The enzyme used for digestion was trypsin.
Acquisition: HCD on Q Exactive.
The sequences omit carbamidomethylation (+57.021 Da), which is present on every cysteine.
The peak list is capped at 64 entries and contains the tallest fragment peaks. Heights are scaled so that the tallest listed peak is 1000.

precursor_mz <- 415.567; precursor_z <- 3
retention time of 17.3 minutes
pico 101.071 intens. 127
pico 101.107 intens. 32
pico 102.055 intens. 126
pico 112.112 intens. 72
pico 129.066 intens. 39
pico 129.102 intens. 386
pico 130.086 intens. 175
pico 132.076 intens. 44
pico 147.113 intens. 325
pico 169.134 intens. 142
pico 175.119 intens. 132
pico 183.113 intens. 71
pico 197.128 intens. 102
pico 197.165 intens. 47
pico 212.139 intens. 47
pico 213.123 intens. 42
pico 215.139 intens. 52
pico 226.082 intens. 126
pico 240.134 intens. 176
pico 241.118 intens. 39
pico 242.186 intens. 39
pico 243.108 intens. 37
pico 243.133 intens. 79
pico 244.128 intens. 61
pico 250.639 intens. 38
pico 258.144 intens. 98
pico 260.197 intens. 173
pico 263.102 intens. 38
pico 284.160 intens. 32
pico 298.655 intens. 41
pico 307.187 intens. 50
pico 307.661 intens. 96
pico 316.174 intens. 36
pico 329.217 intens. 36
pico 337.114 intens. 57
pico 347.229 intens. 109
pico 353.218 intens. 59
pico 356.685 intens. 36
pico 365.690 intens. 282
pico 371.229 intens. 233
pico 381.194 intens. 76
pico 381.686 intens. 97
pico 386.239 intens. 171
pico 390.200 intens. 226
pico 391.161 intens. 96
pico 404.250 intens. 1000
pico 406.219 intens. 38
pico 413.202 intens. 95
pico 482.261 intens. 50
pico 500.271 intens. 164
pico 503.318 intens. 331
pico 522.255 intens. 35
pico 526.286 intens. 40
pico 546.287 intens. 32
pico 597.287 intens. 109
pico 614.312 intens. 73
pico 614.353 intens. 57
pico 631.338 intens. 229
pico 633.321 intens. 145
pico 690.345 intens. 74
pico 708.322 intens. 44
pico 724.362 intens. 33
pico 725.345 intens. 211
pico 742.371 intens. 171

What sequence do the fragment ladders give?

The precursor m/z of 415.567 at charge 3+ translates to a neutral mass of 1243.679 Da.

y series (read from the C-terminus; start 19.018, water plus a proton):
y1 147.113: +128.095 = K
y2 260.197: +113.084 = L/I
y3 347.229: +87.032 = S
y4 404.250: +57.021 = G
y5 503.318: +99.068 = V
End of the y ladder to MH+: 741.37 = a gap of unknown composition

Here is the b series, read from the N-terminus and starting from a proton (1.007):
b2 258.144: +257.137 = a gap that could be E + K, or R + T
b3 371.229: +113.085 = L/I
b4 500.271: +129.042 = E
b5 614.312: +114.041 = N
b6 742.371: +128.059 = Q

Partial sequence: <257.137>LENQVGSLK. Mass does not tell L from I, so L stands for either.

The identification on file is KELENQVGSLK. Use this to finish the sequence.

The gap of 257.137 is KE, calculated 257.138.
Total: 1243.677 Da calculated, 1243.679 Da from the precursor.

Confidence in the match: very high
Ions assigned: 101.07 immonium Q | 101.11 a1 | 102.06 immonium E | 129.10 y1-18 | 130.09 y1-17 | 147.11 y1 | 215.14 internal-EL-28 | 240.13 b2-18 | 241.12 b2-17 | 242.19 y2-18 | 243.11 internal-NQ | 243.13 internal-EL | 244.13 internal-VGS | 250.64 b4^2+ | 258.14 b2 | 260.20 y2 | 298.66 b5-18^2+ | 307.19 y6-18^2+ | 307.66 b5^2+ | 329.22 y3-18 | 347.23 y3 | 353.22 b3-18 | 371.23 b3 | 386.24 y4-18 | 404.25 y4 | 482.26 b4-18 | 500.27 b4 | 503.32 y5 | 597.29 b5-17 | 614.31 b5 | 614.35 y6-17 | 724.36 b6-18 | 725.35 b6-17 | 742.37 b6